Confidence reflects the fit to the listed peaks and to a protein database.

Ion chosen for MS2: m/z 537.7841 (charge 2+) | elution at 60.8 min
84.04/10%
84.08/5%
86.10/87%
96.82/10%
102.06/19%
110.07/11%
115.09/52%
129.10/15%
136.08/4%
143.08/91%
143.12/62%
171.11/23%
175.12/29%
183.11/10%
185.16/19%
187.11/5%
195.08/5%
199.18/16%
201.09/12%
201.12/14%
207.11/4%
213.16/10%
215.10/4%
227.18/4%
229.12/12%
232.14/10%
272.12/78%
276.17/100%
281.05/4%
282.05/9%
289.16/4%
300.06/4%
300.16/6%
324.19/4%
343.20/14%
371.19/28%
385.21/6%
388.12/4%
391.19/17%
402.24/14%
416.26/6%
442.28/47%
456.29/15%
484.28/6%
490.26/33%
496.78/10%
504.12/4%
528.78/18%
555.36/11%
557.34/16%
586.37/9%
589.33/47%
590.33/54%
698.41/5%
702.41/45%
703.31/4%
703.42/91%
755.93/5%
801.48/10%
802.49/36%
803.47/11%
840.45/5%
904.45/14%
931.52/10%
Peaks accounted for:
m/z 175.12: y1 +R
m/z 232.14: y2 +G
m/z 442.28: y4 +PI
m/z 555.36: y5 +I
m/z 904.45: y8 +DSM[+15.9949]
m/z 171.11: b2 +AV
m/z 143.12: a2
m/z 528.78: p-H2O++
m/z 86.10: imm(L/I)
Matches:
1. AVDSM[+15.9949]IPIGR, probability 0.99
Mods: oxidation on M5
Molecular formula: C45H79N13O15S
Theoretical neutral mass: 1073.5539 Da
Precursor error: -0.3 ppm
Explained intensity: 22%
Species: Escherichia coli
Order not fixed by the main ion series: A1-V2, D3-M5, P7-I8
Likely co-fragmented peptide: AAEVLVVDTR (2+), giving b2 143.08, b3 272.12, y2 276.17, b4 371.19, y3 391.19, b5 484.28, y4 490.26, y5 589.33, y6 702.41, y7 801.48

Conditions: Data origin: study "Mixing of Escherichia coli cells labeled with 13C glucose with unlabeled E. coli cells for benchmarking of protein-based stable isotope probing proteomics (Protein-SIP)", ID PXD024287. Taxon: Escherichia coli. Protein cleavage by trypsin. The instrument was Q Exactive Plus, and the fragmentation method was HCD.